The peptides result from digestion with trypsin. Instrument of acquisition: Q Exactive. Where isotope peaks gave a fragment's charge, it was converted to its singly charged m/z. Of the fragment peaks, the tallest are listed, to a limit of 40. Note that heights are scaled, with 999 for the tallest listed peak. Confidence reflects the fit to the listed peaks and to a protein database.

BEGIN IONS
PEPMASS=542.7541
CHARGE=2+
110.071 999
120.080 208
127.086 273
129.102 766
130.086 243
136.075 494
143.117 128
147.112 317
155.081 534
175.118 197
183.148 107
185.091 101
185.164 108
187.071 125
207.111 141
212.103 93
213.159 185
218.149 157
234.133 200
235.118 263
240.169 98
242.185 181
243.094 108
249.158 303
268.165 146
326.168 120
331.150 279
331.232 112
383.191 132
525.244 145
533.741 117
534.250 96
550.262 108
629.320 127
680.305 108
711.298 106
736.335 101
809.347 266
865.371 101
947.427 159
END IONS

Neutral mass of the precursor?
Computed: 1083.494 Da. Method: (m/z − 1.00728) × 2.

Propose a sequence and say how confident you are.
HPNWSMGQK (confidence 0.99)

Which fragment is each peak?
mz,ion
147.112,y1
550.262,y5
736.335,y6
947.427,y8
235.118,b2
129.102,y1-18
130.086,y1-17
331.150,b3-18
533.741,parent-18(2+)
110.071,H immonium